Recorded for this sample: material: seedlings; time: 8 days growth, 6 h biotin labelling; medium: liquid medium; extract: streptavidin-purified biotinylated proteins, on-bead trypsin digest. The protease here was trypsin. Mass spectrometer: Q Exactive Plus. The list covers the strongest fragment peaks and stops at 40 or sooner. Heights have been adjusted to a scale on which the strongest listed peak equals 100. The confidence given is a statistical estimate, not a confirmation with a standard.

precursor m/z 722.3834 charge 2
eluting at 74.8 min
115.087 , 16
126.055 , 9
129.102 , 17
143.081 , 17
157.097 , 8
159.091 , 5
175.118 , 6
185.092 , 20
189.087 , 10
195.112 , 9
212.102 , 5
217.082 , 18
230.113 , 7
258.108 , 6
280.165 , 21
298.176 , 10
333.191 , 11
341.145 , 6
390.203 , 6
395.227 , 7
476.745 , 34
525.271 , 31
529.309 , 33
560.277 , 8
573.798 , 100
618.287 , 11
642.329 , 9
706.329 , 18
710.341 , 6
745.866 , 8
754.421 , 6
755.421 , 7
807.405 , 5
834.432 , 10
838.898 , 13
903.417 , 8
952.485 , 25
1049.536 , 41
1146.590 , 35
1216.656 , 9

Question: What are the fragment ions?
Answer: 175.12: y1 +R, 333.19: y3 +AS, 529.31: y5 +PV, 952.49: y9, 476.75: y9^2+, 1049.54: y10 +P, 525.27: y10^2+, 1146.59: y11 +P, 573.80: y11^2+, 185.09: b2 +SP, 298.18: b3 +L, 395.23: b4 +P, 280.17: b3-18, 157.10: a2, 195.11: int PP, 212.10: int PN, 618.29: int PPPPND

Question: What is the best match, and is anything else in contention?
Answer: SPLPPPPNDPVASR [secure]

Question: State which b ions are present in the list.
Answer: b2, b3 and b4.

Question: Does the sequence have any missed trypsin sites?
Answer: Missed sites: 0.

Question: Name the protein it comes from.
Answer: Uncharacterized protein At1g03900 (At1g03900, Q681Q7), residues 213 to 226.

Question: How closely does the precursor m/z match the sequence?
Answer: The m/z should be 722.3832 in theory, so the error is +0.3 ppm.